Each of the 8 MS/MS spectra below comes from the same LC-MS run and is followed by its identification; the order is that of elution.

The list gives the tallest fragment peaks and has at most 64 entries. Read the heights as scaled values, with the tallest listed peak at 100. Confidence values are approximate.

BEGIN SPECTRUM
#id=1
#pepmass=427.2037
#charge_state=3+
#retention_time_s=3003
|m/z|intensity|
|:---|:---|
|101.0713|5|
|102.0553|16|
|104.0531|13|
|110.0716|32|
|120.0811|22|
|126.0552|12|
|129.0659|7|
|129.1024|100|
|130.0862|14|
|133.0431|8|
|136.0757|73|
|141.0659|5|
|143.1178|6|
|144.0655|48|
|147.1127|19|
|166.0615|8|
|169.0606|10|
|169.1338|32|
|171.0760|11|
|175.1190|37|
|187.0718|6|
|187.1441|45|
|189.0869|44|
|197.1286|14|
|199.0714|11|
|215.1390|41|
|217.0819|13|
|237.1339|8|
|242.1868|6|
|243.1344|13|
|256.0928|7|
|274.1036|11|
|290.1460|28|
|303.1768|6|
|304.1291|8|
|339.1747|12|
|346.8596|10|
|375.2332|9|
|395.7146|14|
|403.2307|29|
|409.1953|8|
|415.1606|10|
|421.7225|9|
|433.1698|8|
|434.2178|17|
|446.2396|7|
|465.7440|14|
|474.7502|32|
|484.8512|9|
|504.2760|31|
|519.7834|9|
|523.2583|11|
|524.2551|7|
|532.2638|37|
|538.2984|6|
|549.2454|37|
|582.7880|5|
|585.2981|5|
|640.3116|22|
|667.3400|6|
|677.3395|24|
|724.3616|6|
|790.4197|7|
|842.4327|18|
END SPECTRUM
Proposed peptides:
  DTDGTLKDMQR (99%)
Intensity explained: 32%
Ion assignments: 101.07 (Q immonium), 104.05 (M immonium), 175.12 (y1), 189.09 (a2), 199.07 (b2-H2O), 217.08 (b2), 256.09 (int. TDG-H2O), 274.10 (int. TDG), 303.18 (y2), 339.17 (y5^2), 395.71 (y6^2), 434.22 (y3), 446.24 (y7^2), 465.74 (y8-H2O^2), 474.75 (y8^2), 523.26 (y9-H2O^2), 532.26 (y9^2), 549.25 (y4), 582.79 (y10^2), 677.34 (y5), 790.42 (y6)

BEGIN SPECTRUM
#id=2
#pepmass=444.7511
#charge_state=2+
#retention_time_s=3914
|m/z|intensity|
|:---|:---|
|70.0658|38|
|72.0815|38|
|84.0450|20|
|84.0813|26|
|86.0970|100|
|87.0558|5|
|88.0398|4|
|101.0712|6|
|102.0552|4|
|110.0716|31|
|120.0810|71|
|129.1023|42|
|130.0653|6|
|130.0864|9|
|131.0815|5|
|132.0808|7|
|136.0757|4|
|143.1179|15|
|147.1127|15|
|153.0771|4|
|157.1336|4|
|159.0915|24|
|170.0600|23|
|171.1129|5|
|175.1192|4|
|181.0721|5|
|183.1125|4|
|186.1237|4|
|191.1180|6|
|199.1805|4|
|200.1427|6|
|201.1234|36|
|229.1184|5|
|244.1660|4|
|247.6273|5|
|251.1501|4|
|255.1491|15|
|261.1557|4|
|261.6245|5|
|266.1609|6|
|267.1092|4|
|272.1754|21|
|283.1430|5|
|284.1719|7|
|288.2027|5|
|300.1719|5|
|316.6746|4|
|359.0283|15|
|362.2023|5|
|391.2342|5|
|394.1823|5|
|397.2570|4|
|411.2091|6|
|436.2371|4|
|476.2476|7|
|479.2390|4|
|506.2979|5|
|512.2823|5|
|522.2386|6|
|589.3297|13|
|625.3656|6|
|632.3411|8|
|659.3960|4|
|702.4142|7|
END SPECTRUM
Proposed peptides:
  WLINTNK (99%)
Intensity explained: 37%
Ion assignments: 84.08 (K-NH3 immonium), 86.10 (L/I immonium), 87.06 (N immonium), 129.10 (y1-H2O), 130.09 (y1-NH3), 147.11 (y1), 159.09 (W immonium), 261.16 (y2), 272.18 (a2), 300.17 (b2), 362.20 (y3), 436.24 (parent-NH3^2), 476.25 (y4), 589.33 (y5), 702.41 (y6)

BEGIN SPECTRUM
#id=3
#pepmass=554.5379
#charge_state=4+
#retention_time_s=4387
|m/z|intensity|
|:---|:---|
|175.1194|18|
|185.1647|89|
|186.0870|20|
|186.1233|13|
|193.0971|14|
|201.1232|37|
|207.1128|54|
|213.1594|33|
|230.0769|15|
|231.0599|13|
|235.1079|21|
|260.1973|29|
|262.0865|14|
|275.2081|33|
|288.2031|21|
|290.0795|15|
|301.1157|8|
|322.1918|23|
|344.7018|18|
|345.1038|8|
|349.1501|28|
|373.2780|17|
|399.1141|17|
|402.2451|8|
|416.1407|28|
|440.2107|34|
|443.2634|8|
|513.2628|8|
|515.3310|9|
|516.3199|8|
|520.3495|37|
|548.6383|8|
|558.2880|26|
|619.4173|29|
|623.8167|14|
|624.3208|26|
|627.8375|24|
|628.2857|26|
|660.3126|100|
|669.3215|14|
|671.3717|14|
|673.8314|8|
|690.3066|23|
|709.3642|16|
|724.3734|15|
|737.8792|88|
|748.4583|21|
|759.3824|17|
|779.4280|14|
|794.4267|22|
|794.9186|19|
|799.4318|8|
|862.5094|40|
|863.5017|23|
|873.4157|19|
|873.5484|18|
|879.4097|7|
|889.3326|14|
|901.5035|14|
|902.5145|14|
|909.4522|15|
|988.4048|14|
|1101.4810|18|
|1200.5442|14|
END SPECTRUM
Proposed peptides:
  IVANDDLGYDEHSAEVLVKK (90%)
Intensity explained: 29%; From protein: Spectrin beta chain (NEMVEDRAFT_v1g165235, A7S1C0)
Ion assignments: 185.16 (a2), 213.16 (b2), 275.21 (y2), 301.12 (int. AND), 345.10 (int. NDD), 416.14 (int. ANDD), 513.26 (b5), 627.84 (y11^2), 628.29 (b6), 709.36 (y12^2), 737.88 (y13^2), 794.43 (y14^2), 873.55 (y8), 909.45 (y16^2)

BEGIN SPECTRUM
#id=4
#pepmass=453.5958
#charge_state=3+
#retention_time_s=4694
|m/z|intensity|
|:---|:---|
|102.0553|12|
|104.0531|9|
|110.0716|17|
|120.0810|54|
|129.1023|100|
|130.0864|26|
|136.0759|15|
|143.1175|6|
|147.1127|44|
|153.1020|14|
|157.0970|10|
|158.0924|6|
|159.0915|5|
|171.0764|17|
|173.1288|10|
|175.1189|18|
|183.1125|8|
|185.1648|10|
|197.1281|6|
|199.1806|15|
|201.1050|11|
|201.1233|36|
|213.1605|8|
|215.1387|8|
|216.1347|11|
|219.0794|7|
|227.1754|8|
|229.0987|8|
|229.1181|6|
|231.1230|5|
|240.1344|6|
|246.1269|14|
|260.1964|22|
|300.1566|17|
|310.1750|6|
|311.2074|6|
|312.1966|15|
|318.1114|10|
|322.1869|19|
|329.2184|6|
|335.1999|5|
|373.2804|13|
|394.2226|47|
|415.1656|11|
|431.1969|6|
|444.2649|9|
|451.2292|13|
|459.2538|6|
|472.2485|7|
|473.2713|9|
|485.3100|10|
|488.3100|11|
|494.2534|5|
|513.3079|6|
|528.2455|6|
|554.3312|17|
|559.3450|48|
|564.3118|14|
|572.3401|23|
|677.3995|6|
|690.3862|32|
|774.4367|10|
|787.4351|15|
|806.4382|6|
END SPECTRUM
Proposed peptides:
  SKIVGSPMADLLK (99%)
Intensity explained: 51%; From protein: C-1-tetrahydrofolate synthase, cytoplasmic (NEMVEDRAFT_v1g158170, A7RG51)
Ion assignments: 104.05 (M immonium), 129.10 (y1-H2O), 130.09 (y1-NH3), 147.11 (y1), 216.13 (b2), 260.20 (y2), 300.16 (int. ADL), 311.21 (b3-H2O), 318.11 (int. MAD), 329.22 (b3), 335.20 (b7^2), 373.28 (y3), 394.22 (y7^2), 415.17 (int. PMAD), 431.20 (int. MADL), 485.31 (b5), 488.31 (y4), 528.25 (int. PMADL), 554.33 (b6-H2O), 559.35 (y5), 572.34 (b6), 690.39 (y6), 787.44 (y7)

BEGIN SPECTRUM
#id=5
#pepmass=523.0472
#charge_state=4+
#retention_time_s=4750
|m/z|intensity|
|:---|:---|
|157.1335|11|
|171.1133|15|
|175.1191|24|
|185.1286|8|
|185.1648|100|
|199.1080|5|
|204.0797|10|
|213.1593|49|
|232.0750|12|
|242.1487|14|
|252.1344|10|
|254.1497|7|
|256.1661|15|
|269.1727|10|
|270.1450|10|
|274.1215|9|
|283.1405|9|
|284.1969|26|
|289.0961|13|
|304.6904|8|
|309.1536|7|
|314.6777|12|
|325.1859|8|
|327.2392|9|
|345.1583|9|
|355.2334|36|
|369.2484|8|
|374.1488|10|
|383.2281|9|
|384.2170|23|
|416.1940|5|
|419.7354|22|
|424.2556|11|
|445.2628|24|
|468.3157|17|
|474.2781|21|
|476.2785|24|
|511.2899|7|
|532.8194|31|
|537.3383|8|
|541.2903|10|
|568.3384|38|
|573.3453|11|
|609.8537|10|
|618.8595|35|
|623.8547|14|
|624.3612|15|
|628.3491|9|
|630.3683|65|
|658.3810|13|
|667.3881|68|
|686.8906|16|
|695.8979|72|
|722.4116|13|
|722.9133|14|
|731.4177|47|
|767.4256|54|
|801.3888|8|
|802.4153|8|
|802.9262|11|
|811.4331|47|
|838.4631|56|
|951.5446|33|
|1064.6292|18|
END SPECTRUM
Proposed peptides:
  IVAAIC(+57.02)AGPTALLAHGVGGGKR (99%)
Intensity explained: 90%; From protein: DJ-1/PfpI domain-containing protein (NEMVEDRAFT_v1g190290, A7SJ12)
Ion assignments: 157.13 (int. AI-CO), 171.11 (int. VA), 175.12 (y1), 185.13 (int. AI), 185.16 (a2), 199.11 (int. PT), 204.08 (int. C(+57.02)A-CO), 213.16 (b2), 232.08 (int. C(+57.02)A), 242.15 (int. VAA), 252.13 (int. PTA-H2O), 256.17 (int. AAI), 270.15 (int. PTA), 274.12 (int. IC(+57.02)), 284.20 (b3), 289.10 (int. C(+57.02)AG), 327.24 (a4), 345.16 (int. AIC(+57.02)), 355.23 (b4), 369.25 (int. ALLA), 383.23 (int. PTAL), 384.22 (y8^2), 416.19 (int. AAIC(+57.02)), 419.74 (y9^2), 445.26 (y14^3), 468.32 (b5), 474.28 (y5), 476.28 (y10^2), 532.82 (y11^2), 541.29 (y17^3), 568.34 (y12^2), 573.35 (y6), 609.85 (y13-H2O^2), 618.86 (y13^2), 628.35 (b6), 630.37 (y7), 658.38 (y14-H2O^2), 667.39 (y14^2), 686.89 (y15-H2O^2), 695.90 (y15^2), 722.41 (y16-H2O^2), 722.91 (y16-H2O^2 13C), 731.42 (y16^2), 767.43 (y8), 802.93 (y17-NH3^2), 811.43 (y17^2), 838.46 (y9), 951.54 (y10), 1064.63 (y11)

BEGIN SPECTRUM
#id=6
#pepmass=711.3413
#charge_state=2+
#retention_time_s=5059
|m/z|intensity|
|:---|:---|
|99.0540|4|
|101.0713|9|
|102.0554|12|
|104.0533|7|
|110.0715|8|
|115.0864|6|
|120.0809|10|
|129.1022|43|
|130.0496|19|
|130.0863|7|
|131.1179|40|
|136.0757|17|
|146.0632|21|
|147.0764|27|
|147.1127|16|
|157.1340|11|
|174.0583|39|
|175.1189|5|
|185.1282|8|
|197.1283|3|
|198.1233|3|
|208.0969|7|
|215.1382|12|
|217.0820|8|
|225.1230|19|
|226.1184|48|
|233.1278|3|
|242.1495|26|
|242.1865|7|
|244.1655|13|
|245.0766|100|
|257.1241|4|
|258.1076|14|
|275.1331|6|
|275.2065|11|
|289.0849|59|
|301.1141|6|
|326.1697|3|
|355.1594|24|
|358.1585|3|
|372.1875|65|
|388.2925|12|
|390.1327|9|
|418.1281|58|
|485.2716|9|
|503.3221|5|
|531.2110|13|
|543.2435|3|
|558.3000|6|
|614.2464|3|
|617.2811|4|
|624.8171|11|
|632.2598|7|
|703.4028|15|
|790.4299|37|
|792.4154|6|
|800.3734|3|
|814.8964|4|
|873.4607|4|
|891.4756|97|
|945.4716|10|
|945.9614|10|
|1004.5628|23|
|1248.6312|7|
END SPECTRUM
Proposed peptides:
  (+42.01)-MDEITSAEDLKK (90%)
Intensity explained: 59%; From protein: Mitochondrial fission 1 protein (NEMVEDRAFT_v1g214369, A7SM21)
Ion assignments: 102.06 (E immonium), 104.05 (M immonium), 129.10 (y1-H2O), 130.09 (y1-NH3), 146.06 (a1), 147.11 (y1), 174.06 (b1), 197.13 (int. IT-H2O), 215.14 (int. IT), 217.08 (int. DE-CO), 242.19 (int. LK), 245.08 (int. DE), 275.21 (y2), 289.08 (b2), 358.16 (int. DEI), 388.29 (y3), 390.13 (a3), 418.13 (b3), 503.32 (y4), 531.21 (b4), 558.30 (y10-H2O^2), 614.25 (b5-H2O), 624.82 (y11^2), 632.26 (b5), 703.40 (y6), 790.43 (y7), 873.46 (y8-H2O), 891.48 (y8), 1004.56 (y9), 1248.63 (y11)

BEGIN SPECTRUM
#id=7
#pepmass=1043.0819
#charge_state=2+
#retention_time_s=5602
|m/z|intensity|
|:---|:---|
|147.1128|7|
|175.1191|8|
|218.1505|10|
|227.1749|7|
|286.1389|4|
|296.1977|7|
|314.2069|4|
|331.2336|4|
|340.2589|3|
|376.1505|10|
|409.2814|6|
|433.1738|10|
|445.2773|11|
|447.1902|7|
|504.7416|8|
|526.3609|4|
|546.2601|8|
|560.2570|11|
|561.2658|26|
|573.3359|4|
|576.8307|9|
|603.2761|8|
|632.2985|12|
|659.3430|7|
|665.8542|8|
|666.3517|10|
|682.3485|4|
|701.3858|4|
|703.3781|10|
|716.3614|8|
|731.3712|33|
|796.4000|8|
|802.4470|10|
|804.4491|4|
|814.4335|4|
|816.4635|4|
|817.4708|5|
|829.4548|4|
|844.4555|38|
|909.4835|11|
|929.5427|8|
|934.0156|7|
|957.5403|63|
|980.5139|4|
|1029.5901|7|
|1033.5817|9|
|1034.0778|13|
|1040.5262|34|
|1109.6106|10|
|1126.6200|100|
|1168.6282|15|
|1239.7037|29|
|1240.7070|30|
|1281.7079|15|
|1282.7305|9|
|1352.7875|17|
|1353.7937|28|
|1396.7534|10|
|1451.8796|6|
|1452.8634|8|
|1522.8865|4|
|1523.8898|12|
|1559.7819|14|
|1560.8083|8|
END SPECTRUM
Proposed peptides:
  LLSLVYDIKPELHQNFR (99%)
Intensity explained: 17%; From protein: V-type proton ATPase subunit G (NEMVEDRAFT_v1g191954, A7SP62)
Ion assignments: 175.12 (y1), 227.17 (b2), 296.20 (b3-H2O), 314.21 (b3), 409.28 (b4-H2O), 526.36 (b5), 804.45 (b7), 814.43 (y6), 816.46 (b14-H2O^2), 1034.08 (parent-H2O^2), 1040.53 (y8), 1168.63 (y9), 1281.71 (y10), 1559.78 (y12)

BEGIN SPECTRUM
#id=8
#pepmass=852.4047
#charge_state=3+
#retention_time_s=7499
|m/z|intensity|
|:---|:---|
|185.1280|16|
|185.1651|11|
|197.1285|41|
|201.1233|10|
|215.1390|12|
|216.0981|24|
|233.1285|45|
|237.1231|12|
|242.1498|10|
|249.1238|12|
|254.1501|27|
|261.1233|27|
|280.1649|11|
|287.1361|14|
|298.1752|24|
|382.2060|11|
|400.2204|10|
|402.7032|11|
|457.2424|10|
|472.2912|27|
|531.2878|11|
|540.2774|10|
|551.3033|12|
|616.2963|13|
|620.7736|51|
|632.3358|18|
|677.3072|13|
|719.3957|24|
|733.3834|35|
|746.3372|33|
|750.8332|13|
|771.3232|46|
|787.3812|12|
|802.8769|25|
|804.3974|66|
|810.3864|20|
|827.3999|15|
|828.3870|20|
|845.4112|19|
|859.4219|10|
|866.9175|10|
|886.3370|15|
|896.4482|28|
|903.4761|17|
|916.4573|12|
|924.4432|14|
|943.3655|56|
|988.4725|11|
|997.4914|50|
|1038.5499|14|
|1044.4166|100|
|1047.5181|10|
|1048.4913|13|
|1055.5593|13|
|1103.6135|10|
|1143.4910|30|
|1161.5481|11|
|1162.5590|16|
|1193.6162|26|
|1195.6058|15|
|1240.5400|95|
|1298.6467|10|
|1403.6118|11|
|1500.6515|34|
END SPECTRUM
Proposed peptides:
  GTIATTNWPLPYPVTGDSC(+57.02)YWR (90%)
Intensity explained: 42%; From protein: CUB domain-containing protein (NEMVEDRAFT_v1g232647, A7S3L6)
Ion assignments: 254.15 (b3-H2O), 280.16 (int. PVT-H2O), 298.18 (int. PVT), 457.24 (int. PYPV), 620.77 (y10^2), 750.83 (y12^2), 771.32 (y5), 827.40 (b8-H2O), 828.39 (b8-NH3), 845.41 (b8), 886.34 (y6), 924.44 (b9-H2O), 943.37 (y7), 1044.42 (y8), 1055.56 (b10), 1143.49 (y9), 1240.54 (y10), 1298.65 (b12-NH3), 1403.61 (y11), 1500.65 (y12)

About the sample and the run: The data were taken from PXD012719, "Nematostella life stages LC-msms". Source species: Nematostella vectensis. Cleaved with trypsin. These are HCD spectra acquired on Q Exactive.